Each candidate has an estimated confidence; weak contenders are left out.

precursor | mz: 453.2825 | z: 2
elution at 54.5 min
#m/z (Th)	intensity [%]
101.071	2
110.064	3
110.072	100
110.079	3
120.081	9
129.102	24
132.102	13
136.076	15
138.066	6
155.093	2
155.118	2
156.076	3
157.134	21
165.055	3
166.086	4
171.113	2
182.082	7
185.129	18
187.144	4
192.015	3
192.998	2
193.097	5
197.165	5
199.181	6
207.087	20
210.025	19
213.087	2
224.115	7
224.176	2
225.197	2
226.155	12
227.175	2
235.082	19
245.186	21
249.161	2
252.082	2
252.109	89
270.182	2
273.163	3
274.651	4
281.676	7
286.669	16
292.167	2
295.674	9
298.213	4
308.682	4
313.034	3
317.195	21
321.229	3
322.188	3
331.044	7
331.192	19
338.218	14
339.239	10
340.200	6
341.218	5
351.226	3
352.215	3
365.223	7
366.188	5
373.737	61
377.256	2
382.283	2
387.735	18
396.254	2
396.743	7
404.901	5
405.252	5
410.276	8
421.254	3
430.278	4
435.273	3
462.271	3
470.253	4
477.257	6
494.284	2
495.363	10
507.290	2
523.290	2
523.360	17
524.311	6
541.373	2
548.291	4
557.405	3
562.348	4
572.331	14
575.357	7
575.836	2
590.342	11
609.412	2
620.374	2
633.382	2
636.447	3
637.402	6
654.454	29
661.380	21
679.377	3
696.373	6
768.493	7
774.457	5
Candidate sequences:
* HNPKIALL [99%]
PTMs: none; Elemental formula: C42H72N12O10; Theoretical neutral mass: 904.5494 Da; Mass error: +1.1 ppm; Explained intensity: 55%; Cleavages seen: 7 of 7; Observed mass: 904.550 Da; Order not fixed by the main ion series: none
Marked peaks:
  110.072 H immonium
  132.102 y1
  157.134 IA-CO internal
  185.129 IA internal
  224.115 a2
  226.155 PK internal
  227.175 y2-H2O
  235.082 b2-NH3
  245.186 y2
  252.109 b2
  286.669 b5-H2O^2+
  295.674 b5^2+
  298.213 y3-H2O
  322.188 b6-H2O^2+
  331.192 b6^2+
  339.239 PKI internal
  340.200 NPK internal
  387.735 b7^2+
  410.276 PKIA internal
  477.257 b4
  523.360 PKIAL internal
  557.405 y5
  562.348 a5
  572.331 b5-H2O
  590.342 b5
  633.382 a6
  654.454 y6
  661.380 b6
  768.493 y7
  774.457 b7

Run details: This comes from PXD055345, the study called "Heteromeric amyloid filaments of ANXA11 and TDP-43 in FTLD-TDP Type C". Sample origin: Homo sapiens. Sample details: material: prefrontal cortex, sarkosyl-insoluble filament extract; clinical group: FTLD-TDP type C; extract: sarkosyl-insoluble, chymotrypsin digest; fraction: 4. The proteins had been digested by chymotrypsin. Data were collected with HCD fragmentation on Q Exactive Plus.